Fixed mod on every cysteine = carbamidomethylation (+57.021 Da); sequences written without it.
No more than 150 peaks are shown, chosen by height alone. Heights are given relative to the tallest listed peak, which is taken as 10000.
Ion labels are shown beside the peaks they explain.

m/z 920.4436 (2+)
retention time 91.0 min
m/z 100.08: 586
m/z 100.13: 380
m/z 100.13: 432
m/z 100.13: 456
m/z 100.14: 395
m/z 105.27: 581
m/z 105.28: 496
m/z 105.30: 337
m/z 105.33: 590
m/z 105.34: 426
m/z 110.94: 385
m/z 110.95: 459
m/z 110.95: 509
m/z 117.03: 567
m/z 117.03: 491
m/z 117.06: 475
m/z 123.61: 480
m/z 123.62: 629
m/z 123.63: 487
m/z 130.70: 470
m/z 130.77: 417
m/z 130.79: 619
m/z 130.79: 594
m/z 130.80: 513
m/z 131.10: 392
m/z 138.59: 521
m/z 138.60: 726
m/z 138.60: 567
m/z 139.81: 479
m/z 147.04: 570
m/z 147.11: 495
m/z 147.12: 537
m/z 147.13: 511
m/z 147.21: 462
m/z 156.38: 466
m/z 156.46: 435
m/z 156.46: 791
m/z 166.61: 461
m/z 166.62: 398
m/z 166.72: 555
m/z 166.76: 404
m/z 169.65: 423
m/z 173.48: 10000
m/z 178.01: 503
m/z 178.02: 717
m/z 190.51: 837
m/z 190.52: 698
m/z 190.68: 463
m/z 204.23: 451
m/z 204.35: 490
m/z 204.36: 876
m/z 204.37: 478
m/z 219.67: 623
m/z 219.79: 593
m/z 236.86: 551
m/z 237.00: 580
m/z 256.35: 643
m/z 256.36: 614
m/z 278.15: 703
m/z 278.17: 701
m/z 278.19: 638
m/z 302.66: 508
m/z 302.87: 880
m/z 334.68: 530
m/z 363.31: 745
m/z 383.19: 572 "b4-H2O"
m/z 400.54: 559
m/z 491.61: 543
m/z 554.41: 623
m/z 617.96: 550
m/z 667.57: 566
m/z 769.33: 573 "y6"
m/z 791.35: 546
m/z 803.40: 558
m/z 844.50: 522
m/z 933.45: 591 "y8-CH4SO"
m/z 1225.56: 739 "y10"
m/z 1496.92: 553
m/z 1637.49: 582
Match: GLETTLEVVEGM(+15.99)QFDR
Certainty: 60%
Next best: other (40%)

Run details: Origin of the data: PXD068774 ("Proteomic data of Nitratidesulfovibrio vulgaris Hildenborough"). Taxon: Nitratidesulfovibrio vulgaris str. Hildenborough. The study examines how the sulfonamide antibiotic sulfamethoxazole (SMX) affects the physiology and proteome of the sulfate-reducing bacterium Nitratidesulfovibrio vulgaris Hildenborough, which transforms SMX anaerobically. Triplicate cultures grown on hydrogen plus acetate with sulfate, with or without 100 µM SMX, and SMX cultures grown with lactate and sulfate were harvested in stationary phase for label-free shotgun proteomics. Experimental condition: strain: Hildenborough DSM 644; material: whole cell pellet; treatment: no sulfamethoxazole; dose: 0 µM; medium: hydrogen, acetate, sulfate; time: day 31, late stationary phase; extract: tryptic digest of crude extract. Proteins were digested with trypsin. Instrument = Orbitrap Fusion; fragmentation = HCD.